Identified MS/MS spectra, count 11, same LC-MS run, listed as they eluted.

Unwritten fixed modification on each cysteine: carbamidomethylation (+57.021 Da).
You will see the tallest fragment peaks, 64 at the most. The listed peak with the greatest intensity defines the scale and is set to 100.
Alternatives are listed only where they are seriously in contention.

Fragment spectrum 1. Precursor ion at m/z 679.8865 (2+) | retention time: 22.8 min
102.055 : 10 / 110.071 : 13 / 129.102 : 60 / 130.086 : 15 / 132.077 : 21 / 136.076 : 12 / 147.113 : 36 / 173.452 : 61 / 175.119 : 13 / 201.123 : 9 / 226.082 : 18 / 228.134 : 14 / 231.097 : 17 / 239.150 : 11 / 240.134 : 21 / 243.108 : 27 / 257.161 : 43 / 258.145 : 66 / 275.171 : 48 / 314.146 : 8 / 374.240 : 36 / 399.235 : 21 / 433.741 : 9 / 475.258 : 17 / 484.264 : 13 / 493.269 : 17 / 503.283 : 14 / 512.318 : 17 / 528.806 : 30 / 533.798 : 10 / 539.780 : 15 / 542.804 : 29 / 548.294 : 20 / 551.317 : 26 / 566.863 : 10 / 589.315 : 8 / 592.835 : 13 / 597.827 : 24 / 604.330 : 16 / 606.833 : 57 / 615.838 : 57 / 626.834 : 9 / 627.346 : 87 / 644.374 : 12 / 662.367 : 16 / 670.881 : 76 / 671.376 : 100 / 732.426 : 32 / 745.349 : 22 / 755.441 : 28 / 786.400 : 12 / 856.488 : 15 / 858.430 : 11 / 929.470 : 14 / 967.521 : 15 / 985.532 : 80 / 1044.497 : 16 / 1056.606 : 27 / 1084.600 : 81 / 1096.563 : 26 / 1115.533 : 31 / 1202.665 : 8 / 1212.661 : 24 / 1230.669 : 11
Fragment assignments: y_1 at 147.113 | y_2 at 275.171 | y_3 at 374.240 | y_4 at 503.283 | y_5 at 604.330 | y_6 at 732.426 | y_10 at 1202.665 | b_3 at 399.235 | b_4 at 512.318 | b_5 at 627.346 | b_6 at 755.441 | b_7 at 856.488 | b_8 at 985.532 | b_8++ at 493.269 | b_9 at 1084.600 | b_9++ at 542.804 | b_10 at 1212.661 | b_10++ at 606.833 | y_1-H2O at 129.102 | y_1-NH3 at 130.086 | y_2-H2O at 257.161 | y_2-NH3 at 258.145 | y_10-H2O++ at 592.835 | b_8-H2O at 967.521 | b_8-H2O++ at 484.264 | b_9-H2O++ at 533.798 | b_10-H2O++ at 597.827 | a_9 at 1056.606 | parent-H2O++ at 670.881 | parent-NH3++ at 671.376 | internal VQ at 228.134 | internal TE at 231.097 | Imm-E at 102.055
Hits:
1) RIELDKTEVQK [high, 99%]

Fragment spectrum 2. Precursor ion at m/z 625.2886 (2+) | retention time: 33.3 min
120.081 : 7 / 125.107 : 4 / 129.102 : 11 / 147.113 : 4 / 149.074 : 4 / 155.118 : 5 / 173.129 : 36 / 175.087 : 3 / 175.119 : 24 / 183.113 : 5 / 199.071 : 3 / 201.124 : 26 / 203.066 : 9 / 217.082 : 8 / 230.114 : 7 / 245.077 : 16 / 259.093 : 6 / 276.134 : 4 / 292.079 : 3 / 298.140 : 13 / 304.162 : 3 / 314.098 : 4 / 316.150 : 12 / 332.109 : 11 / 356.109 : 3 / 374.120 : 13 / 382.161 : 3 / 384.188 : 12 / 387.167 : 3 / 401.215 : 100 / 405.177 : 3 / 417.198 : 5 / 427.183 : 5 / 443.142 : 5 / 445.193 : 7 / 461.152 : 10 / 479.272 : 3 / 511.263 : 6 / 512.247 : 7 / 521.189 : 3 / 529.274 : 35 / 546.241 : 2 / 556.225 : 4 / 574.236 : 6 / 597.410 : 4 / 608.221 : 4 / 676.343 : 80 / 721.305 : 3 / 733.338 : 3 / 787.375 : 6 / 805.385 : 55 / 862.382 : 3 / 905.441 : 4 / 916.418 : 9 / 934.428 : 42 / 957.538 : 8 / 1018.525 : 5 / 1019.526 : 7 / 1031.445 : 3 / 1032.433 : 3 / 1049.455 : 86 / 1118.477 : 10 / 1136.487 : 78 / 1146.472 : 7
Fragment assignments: y_1 at 175.119 | y_2 at 304.162 | y_3 at 401.215 | y_4 at 529.274 | y_5 at 676.343 | y_6 at 805.385 | y_7 at 934.428 | y_8 at 1049.455 | y_9 at 1136.487 | b_2 at 201.124 | b_3 at 316.150 | b_4 at 445.193 | b_5 at 574.236 | b_6 at 721.305 | y_3-NH3 at 384.188 | y_4-H2O at 511.263 | y_4-NH3 at 512.247 | y_6-H2O at 787.375 | y_7-H2O at 916.418 | y_8-H2O at 1031.445 | y_8-NH3 at 1032.433 | y_9-H2O at 1118.477 | b_2-H2O at 183.113 | b_3-H2O at 298.140 | b_4-H2O at 427.183 | b_5-H2O at 556.225 | a_2 at 173.129 | a_4 at 417.198 | a_5 at 546.241 | internal SD at 203.066 | internal DE-CO at 217.082 | internal DE at 245.077 | internal EE at 259.093 | internal FQ at 276.134 | internal SDE-H2O at 314.098 | internal SDE at 332.109 | internal DEE-H2O at 356.109 | internal DEE at 374.120 | internal EFQ-H2O at 387.167 | internal EFQ at 405.177 | internal SDEE at 461.152 | internal DEEF at 521.189 | Imm-F at 120.081
Hits:
1) LSDEEFQPER [high, 99%]

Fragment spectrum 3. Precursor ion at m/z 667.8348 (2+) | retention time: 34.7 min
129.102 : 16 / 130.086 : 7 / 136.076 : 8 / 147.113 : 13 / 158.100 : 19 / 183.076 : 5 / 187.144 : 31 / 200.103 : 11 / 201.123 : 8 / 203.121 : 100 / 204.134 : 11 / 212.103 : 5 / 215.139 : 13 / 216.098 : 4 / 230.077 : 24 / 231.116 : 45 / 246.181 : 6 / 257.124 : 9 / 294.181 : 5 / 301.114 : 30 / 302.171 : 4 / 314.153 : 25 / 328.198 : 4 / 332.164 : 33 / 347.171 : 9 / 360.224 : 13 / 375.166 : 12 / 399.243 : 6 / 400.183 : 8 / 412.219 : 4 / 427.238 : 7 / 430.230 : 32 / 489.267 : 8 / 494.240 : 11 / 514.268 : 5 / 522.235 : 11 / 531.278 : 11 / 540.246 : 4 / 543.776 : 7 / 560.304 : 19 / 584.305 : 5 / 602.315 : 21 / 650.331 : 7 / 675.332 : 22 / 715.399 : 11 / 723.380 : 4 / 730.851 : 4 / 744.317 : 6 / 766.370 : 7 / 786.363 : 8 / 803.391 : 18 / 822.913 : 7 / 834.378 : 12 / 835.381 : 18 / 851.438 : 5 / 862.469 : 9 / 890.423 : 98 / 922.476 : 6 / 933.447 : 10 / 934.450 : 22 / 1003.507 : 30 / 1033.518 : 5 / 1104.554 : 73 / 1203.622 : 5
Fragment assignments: y_1 at 147.113 | y_2 at 246.181 | y_3 at 360.224 | y_4 at 489.267 | y_5 at 560.304 | y_6 at 675.332 | y_7 at 803.391 | y_8 at 890.423 | y_9 at 1003.507 | y_10 at 1104.554 | y_11 at 1203.622 | y_11++ at 602.315 | b_2 at 231.116 | b_3 at 332.164 | y_1-H2O at 129.102 | y_1-NH3 at 130.086 | y_7-NH3 at 786.363 | y_10-H2O++ at 543.776 | b_3-H2O at 314.153 | b_4-H2O at 427.238 | b_5-H2O at 514.268 | a_2 at 203.121 | internal TL-CO at 187.144 | internal VT at 201.123 | internal TL at 215.139 | internal SQ at 216.098 | internal TLS at 302.171 | internal TLSQ at 430.230
Hits:
1) MVTLSQDAENVK [high, 99%]
Looks chimeric with: DNAVVGCGLGDAGK, 2+, precursor 666.82. Ions: y_2 at 204.134 | b_2 at 230.077 | b_3 at 301.114 | b_4 at 400.183 | y_9 at 834.378 | y_10 at 933.447

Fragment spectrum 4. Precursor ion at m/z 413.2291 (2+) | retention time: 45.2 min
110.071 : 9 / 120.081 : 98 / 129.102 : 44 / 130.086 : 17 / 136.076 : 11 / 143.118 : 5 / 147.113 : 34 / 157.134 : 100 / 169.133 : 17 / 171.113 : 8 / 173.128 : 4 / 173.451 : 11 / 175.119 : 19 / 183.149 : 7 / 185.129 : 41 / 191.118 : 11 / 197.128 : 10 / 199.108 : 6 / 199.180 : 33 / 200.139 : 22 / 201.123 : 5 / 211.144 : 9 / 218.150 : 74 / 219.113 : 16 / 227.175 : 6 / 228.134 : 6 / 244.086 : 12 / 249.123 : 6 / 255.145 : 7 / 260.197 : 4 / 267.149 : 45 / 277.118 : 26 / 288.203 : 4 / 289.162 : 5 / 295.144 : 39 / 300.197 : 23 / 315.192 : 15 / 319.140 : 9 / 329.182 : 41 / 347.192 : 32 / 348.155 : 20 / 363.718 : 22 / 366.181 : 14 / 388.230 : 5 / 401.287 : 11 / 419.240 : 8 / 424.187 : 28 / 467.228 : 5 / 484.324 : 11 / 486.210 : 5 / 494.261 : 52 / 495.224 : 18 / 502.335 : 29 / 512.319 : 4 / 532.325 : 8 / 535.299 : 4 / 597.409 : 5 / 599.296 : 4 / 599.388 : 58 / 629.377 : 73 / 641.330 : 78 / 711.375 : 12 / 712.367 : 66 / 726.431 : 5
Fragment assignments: y_1 at 147.113 | y_2 at 218.150 | y_3 at 347.192 | y_4 at 494.261 | y_5 at 641.330 | y_6 at 712.367 | b_2 at 185.129 | y_1-H2O at 129.102 | y_1-NH3 at 130.086 | y_2-H2O at 200.139 | y_2-NH3 at 201.123 | y_3-H2O at 329.182 | a_2 at 157.134 | internal AF-CO at 191.118 | internal AF at 219.113 | internal FE-CO at 249.123 | internal FF-CO at 267.149 | internal FE at 277.118 | internal FF at 295.144 | internal FEA at 348.155 | internal AFF at 366.181 | internal FFE at 424.187 | internal AFFE at 495.224 | Imm-F at 120.081
Hits:
1) LAFFEAK [high, 99%]

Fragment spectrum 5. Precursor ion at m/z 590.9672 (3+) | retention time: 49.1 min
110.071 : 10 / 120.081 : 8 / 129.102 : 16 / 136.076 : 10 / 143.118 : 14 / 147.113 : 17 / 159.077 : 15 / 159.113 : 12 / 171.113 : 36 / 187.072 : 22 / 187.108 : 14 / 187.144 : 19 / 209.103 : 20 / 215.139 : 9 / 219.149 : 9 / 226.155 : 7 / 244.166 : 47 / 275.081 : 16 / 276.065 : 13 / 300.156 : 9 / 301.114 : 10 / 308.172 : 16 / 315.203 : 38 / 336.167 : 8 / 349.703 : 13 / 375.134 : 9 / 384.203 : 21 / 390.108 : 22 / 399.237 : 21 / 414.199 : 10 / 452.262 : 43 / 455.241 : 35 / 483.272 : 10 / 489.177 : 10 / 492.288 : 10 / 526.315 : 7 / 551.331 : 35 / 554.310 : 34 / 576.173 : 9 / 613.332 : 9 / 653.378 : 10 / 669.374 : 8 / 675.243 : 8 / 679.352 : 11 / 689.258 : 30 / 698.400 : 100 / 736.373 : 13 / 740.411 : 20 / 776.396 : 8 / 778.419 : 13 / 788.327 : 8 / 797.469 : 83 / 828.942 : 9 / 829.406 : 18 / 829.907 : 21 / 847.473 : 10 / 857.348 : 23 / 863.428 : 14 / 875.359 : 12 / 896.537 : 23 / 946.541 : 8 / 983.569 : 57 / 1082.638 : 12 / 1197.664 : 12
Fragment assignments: y_1 at 147.113 | y_2 at 244.166 | y_3 at 315.203 | y_4 at 452.262 | y_5 at 551.331 | y_6 at 698.400 | y_6++ at 349.703 | y_7 at 797.469 | y_7++ at 399.237 | y_8 at 896.537 | y_9 at 983.569 | y_9++ at 492.288 | y_10 at 1082.638 | y_11 at 1197.664 | y_12++ at 679.352 | y_13++ at 736.373 | y_15++ at 829.406 | b_2 at 171.113 | b_3 at 300.156 | b_4 at 414.199 | b_6 at 689.258 | b_7 at 788.327 | b_8 at 875.359 | y_1-H2O at 129.102 | y_2-H2O at 226.155 | b_8-H2O at 857.348 | a_2 at 143.118 | internal GE-CO at 159.077 | internal VS-CO at 159.113 | internal GE at 187.072 | internal VS at 187.108 | internal HA at 209.103 | internal NC at 275.081 | internal CD at 276.065 | internal GEN at 301.114 | internal VHA at 308.172 | internal CDV at 375.134 | internal FVH at 384.203 | internal NCD at 390.108 | internal FVHA at 455.241 | internal VFVH at 483.272 | internal NCDV at 489.177 | Imm-H at 110.071 | Imm-F at 120.081 | y_15++ M+1 at 829.907
Hits:
1) LGENCDVSVVFVHAPK [high, 99%]

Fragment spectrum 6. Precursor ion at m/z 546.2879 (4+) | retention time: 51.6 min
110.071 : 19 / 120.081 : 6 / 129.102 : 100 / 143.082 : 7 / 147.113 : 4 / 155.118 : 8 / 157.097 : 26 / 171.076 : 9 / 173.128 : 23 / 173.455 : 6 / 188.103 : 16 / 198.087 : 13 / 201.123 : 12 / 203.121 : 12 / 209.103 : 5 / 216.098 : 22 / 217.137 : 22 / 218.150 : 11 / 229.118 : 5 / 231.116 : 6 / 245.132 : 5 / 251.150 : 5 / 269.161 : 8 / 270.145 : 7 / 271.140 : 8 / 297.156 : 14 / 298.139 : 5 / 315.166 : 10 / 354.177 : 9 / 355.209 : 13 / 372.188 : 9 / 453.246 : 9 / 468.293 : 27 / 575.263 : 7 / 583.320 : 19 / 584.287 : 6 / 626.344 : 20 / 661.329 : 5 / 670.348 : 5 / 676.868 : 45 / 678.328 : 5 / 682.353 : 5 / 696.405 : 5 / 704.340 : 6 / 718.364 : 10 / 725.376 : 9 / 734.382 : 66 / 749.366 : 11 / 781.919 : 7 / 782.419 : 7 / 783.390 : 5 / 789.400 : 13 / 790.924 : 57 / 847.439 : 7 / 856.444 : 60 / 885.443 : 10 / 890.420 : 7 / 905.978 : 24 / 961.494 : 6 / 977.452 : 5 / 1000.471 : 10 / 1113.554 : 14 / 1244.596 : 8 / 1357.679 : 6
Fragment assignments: y_1 at 147.113 | y_2 at 218.150 | y_3 at 355.209 | y_4 at 468.293 | y_5 at 583.320 | y_6 at 696.405 | y_11++ at 626.344 | y_12++ at 676.868 | y_13++ at 734.382 | y_14++ at 790.924 | y_15++ at 856.444 | y_16++ at 905.978 | b_2 at 157.097 | b_3 at 271.140 | b_4 at 372.188 | y_2-NH3 at 201.123 | y_13-H2O++ at 725.376 | y_14-H2O++ at 781.919 | y_15-H2O++ at 847.439 | b_4-H2O at 354.177 | b_5-H2O at 453.246 | b_6-H2O at 584.287 | b_13-H2O++ at 678.328 | a_2 at 129.102 | internal NT-CO at 188.103 | internal NT-H2O at 198.087 | internal VM-CO at 203.121 | internal HA at 209.103 | internal NT at 216.098 | internal ML-CO at 217.137 | internal LD at 229.118 | internal VM at 231.116 | internal ML at 245.132 | internal LH at 251.150 | internal VNT-H2O at 297.156 | internal VNT at 315.166 | Imm-H at 110.071 | y_14-H2O++ M+1 at 782.419
Hits:
1) GVNTVMLDTGNRDLIDLHAK [high, 99%]

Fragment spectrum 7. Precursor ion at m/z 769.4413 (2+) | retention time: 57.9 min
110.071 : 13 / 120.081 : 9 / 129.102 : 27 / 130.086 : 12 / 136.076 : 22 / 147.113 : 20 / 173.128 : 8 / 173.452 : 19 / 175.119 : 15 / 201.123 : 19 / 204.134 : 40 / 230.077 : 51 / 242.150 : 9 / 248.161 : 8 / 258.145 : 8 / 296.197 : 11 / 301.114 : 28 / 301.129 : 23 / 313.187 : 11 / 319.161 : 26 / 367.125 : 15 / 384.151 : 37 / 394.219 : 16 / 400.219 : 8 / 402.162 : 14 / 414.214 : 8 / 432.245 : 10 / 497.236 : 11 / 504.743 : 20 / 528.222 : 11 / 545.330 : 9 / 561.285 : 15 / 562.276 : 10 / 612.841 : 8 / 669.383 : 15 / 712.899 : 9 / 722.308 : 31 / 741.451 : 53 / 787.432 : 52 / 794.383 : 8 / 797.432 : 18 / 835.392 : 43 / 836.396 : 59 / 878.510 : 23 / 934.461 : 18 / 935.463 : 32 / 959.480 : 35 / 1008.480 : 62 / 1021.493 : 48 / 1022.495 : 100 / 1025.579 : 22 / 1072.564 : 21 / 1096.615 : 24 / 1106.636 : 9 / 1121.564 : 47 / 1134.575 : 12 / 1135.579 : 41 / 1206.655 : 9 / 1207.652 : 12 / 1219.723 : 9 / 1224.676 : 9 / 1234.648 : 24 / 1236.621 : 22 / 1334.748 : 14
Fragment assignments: y_1 at 147.113 | y_2 at 204.134 | y_3 at 319.161 | y_4 at 432.245 | y_5 at 545.330 | y_7 at 741.451 | y_8 at 878.510 | y_9 at 1025.579 | y_10 at 1096.615 | y_11 at 1224.676 | y_11++ at 612.841 | y_12++ at 669.383 | y_13++ at 712.899 | b_2 at 201.123 | b_7 at 797.432 | b_10 at 1106.636 | b_11 at 1219.723 | b_12 at 1334.748 | y_1-H2O at 129.102 | y_1-NH3 at 130.086 | y_11-H2O at 1206.655 | y_11-NH3 at 1207.652 | b_3-H2O at 296.197 | a_2 at 173.128 | internal IQA at 313.187 | internal SIQA at 400.219 | Imm-H at 110.071 | Imm-F at 120.081
Hits:
1) LSIQAFHPVLIDGK [high, 99%]
Looks chimeric with: DNATLSVLCCNLR, 2+, precursor 768.37. Ions: y_1 at 175.119 | b_2 at 230.077 | b_3 at 301.114 | b_4 at 402.162 | y_4 at 562.276 | y_5 at 722.308 | y_6 at 835.392 | y_7 at 934.461 | y_8 at 1021.493 | y_9 at 1134.575

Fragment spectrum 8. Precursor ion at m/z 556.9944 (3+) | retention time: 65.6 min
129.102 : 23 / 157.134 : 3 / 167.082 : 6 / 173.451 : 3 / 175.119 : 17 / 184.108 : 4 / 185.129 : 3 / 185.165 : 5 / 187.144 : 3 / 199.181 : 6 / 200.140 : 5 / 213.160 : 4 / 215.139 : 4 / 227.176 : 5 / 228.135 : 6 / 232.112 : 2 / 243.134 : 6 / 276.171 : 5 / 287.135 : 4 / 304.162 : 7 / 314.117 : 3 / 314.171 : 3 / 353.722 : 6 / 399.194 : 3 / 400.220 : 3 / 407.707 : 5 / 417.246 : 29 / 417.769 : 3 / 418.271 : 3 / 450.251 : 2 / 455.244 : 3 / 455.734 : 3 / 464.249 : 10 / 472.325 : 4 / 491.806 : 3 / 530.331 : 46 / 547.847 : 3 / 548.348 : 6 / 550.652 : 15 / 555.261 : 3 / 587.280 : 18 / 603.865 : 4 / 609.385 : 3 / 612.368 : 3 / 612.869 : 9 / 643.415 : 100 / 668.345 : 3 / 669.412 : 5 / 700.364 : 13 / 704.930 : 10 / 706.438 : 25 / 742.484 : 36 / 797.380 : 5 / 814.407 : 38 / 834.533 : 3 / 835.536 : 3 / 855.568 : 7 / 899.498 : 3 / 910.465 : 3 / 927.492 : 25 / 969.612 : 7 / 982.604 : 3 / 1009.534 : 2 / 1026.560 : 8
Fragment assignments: y_1 at 175.119 | y_2 at 304.162 | y_3 at 417.246 | y_4 at 530.331 | y_5 at 643.415 | y_6 at 742.484 | y_7 at 855.568 | y_8 at 969.612 | b_6 at 587.280 | b_7 at 700.364 | b_8 at 814.407 | b_8++ at 407.707 | b_9 at 927.492 | b_9++ at 464.249 | b_10 at 1026.560 | y_2-NH3 at 287.135 | y_3-NH3 at 400.220 | y_11-NH3++ at 612.368 | b_8-NH3 at 797.380 | b_8-NH3++ at 399.194 | b_9-NH3 at 910.465 | b_9-H2O++ at 455.244 | b_9-NH3++ at 455.734 | b_10-NH3 at 1009.534 | a_9 at 899.498 | internal LV-CO at 185.165 | internal LL-CO at 199.181 | internal IN-CO at 200.140 | internal LV at 213.160 | internal IE-CO at 215.139 | internal LL at 227.176 | internal IN at 228.135 | internal IE at 243.134
Hits:
1) KEGNTGINLVLLIER [high, 99%]

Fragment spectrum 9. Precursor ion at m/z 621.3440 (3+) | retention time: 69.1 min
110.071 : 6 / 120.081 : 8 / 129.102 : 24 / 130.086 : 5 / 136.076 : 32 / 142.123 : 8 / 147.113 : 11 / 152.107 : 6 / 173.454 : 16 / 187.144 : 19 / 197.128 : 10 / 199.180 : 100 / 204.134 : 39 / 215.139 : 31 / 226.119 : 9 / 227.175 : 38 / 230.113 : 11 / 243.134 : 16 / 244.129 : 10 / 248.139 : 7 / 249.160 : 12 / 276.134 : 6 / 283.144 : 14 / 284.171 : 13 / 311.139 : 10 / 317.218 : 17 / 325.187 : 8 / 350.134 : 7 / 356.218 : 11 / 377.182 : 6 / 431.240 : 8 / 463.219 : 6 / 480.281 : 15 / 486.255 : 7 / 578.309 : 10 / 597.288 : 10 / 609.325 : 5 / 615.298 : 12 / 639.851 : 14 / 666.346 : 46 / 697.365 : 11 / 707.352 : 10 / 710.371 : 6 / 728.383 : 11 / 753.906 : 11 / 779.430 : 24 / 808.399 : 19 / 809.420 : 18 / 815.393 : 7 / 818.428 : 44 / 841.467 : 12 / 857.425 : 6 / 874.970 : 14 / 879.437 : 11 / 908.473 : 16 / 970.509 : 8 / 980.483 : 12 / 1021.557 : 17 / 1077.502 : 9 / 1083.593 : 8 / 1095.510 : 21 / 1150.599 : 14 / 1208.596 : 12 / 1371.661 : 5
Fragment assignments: y_1 at 147.113 | y_2 at 204.134 | y_3 at 317.218 | y_4 at 480.281 | y_5 at 609.325 | y_6 at 666.346 | y_7 at 779.430 | y_8 at 908.473 | y_9 at 1021.557 | y_10 at 1150.599 | y_11++ at 639.851 | y_12++ at 697.365 | y_13++ at 753.906 | y_14++ at 818.428 | y_15++ at 874.970 | b_2 at 227.175 | b_3 at 356.218 | b_7 at 841.467 | b_9 at 1083.593 | y_1-H2O at 129.102 | y_1-NH3 at 130.086 | y_14-H2O++ at 809.420 | a_2 at 199.180 | internal LE at 243.134 | internal DK at 244.129 | internal GEY at 350.134 | internal LGEY at 463.219 | internal EIDK at 486.255 | Imm-Y at 136.076
Hits:
1) LLEIDKELELGEYIGK [high, 99%]
Looks chimeric with: LTQFYIDTATEFFHK, 3+, precursor 620.98. Ions: b_2 at 215.139 | y_2 at 284.171 | y_3 at 431.240 | y_4 at 578.309 | y_5 at 707.352 | y_6 at 808.399 | y_7 at 879.437 | y_8 at 980.483 | y_9 at 1095.510 | y_10 at 1208.596 | y_11 at 1371.661

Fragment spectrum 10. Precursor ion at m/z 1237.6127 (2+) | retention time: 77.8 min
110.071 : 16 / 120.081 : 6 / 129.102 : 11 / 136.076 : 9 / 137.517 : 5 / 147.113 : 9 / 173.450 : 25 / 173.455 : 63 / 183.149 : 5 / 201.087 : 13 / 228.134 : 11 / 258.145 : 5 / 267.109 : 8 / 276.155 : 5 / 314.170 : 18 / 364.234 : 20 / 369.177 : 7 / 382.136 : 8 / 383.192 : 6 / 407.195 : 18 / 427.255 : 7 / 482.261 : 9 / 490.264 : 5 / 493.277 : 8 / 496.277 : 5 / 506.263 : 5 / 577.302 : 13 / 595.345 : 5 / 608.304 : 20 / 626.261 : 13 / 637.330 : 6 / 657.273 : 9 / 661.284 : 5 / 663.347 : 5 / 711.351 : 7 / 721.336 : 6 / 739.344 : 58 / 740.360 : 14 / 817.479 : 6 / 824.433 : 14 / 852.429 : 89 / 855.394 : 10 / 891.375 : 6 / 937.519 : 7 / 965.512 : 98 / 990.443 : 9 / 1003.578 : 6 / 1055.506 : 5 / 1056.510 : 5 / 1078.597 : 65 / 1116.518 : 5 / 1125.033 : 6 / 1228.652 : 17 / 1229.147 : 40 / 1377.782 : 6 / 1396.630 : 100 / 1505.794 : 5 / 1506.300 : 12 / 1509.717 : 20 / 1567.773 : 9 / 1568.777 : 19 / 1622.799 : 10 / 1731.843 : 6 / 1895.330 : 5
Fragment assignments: y_1 at 147.113 | y_2 at 276.155 | y_3 at 407.195 | y_4 at 506.263 | y_5 at 577.302 | y_6 at 740.360 | y_7 at 855.394 | y_9 at 1055.506 | y_12 at 1396.630 | y_13 at 1509.717 | y_14 at 1622.799 | b_3 at 364.234 | b_4 at 493.277 | b_5 at 608.304 | b_6 at 739.344 | b_7 at 852.429 | b_8 at 965.512 | b_9 at 1078.597 | y_1-H2O at 129.102 | y_2-H2O at 258.145 | b_6-H2O at 721.336 | a_6 at 711.351 | a_7 at 824.433 | a_8 at 937.519 | internal HE at 267.109 | internal HED at 382.136 | internal PEDSID at 657.273 | Imm-H at 110.071 | Imm-Y at 136.076 | y_9 M+1 at 1056.510
Hits:
1) ILHEDMLLIPEDSIDYAVMEK [high, 99%]
Looks chimeric with: AEIISVEYPLLENSNYFANASK, 2+, precursor 1236.62. Ions: b_2 at 201.087 | b_3 at 314.170 | b_4 at 427.255 | y_5 at 490.264 | y_6 at 637.330 | y_14 at 1567.773

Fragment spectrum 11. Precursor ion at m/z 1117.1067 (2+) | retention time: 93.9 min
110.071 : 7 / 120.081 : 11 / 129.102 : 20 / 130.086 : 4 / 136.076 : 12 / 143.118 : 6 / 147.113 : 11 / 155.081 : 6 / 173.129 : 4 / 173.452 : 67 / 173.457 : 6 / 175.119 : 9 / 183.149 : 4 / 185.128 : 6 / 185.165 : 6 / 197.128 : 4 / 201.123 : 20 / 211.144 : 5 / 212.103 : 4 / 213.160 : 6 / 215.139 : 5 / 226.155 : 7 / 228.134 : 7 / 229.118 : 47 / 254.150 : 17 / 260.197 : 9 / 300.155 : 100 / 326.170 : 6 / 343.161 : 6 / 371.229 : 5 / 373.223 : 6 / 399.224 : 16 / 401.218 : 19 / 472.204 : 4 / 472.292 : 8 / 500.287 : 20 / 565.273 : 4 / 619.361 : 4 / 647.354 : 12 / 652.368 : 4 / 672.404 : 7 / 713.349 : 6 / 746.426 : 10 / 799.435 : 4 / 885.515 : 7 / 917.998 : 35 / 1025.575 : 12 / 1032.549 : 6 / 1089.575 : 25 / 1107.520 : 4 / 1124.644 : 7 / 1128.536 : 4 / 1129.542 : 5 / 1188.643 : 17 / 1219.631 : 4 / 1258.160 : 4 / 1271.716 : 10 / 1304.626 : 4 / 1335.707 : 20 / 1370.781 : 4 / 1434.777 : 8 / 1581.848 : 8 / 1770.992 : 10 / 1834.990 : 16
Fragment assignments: y_1 at 147.113 | y_2 at 260.197 | y_6 at 672.404 | y_8 at 885.515 | y_9 at 1032.549 | y_10 at 1089.575 | y_11 at 1188.643 | y_12 at 1335.707 | y_13 at 1434.777 | y_14 at 1581.848 | y_17 at 1834.990 | y_17++ at 917.998 | b_2 at 229.118 | b_3 at 300.155 | b_4 at 399.224 | b_7 at 652.368 | b_8 at 799.435 | y_1-H2O at 129.102 | y_1-NH3 at 130.086 | y_10-CH4SO at 1025.575 | y_11-CH4SO at 1124.644 | y_12-CH4SO at 1271.716 | y_13-CH4SO at 1370.781 | y_17-CH4SO at 1770.992 | a_2 at 201.123 | a_4 at 371.229 | internal PG at 155.081 | internal IA at 185.128 | internal VP at 197.128 | internal VPG at 254.150 | internal PGVF at 401.218 | internal PGVFV at 500.287 | internal PGVFVF at 647.354 | Imm-F at 120.081
Hits:
1) DIAVPGVFVFVGM[Oxidation]NVNNAILK [high, 99%]

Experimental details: Organisms in this study: Sulfurospirillum multivorans and Sulfurospirillum cavolei NBRC 109482. The sample: material: cells; extract: crude extract, short SDS gel cleanup. Digestion protease: trypsin. The peptide ions were fragmented by HCD; the mass spectrometer was Orbitrap Fusion.